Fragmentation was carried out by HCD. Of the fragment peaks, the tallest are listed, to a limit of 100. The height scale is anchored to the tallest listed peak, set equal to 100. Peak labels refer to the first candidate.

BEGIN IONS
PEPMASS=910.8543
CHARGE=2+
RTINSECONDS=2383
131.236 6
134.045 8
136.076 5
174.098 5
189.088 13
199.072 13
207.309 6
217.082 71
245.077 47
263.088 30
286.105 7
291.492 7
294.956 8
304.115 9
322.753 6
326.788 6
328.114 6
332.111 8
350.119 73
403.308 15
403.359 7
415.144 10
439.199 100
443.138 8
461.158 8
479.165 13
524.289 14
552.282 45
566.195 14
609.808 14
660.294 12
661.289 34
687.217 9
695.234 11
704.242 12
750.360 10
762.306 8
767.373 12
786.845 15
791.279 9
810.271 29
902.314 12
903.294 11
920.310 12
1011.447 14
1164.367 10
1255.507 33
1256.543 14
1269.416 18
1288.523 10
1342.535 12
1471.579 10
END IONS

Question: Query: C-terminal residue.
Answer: D, aspartate.

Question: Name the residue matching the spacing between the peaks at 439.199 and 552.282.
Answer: Gap: 113.083 | Match: leucine or isoleucine (L/I) | Residue mass: 113.084

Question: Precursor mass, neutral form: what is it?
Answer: The calculation (m/z − 1.00728) × 2 returns 1819.694 Da.

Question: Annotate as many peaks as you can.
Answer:
134.045,y1+
263.088,y2+
350.119,y3+
479.165,y4+
566.195,y5+
695.234,y6+
810.271,y7+
1269.416,y11+
439.199,b3+
552.282,b4+
767.373,b6+
1011.447,b8+
1255.507,b10+
1342.535,b11+
1471.579,b12+
245.077,y2-H2O+
332.111,y3-H2O+
461.158,y4-H2O+
1164.367,y10-H2O+
750.360,b6-NH3+
524.289,a4+
189.088,internal ES-CO
199.072,internal ES-H2O
217.082,internal ES
286.105,internal SES-H2O
304.115,internal SES
136.076,imm(Y)

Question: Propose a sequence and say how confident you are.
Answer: YFQISQDEDESESED [0.99]

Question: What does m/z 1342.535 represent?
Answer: At m/z 1342.535 the ion is b11+, which denotes the first 11 residues (YFQISQDEDES), charge 1+.

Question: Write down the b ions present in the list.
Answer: b3, b4, b6, b8, b10, b11 and b12.

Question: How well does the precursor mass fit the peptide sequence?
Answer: The deviation from the calculated m/z of 910.8527 is +1.8 ppm.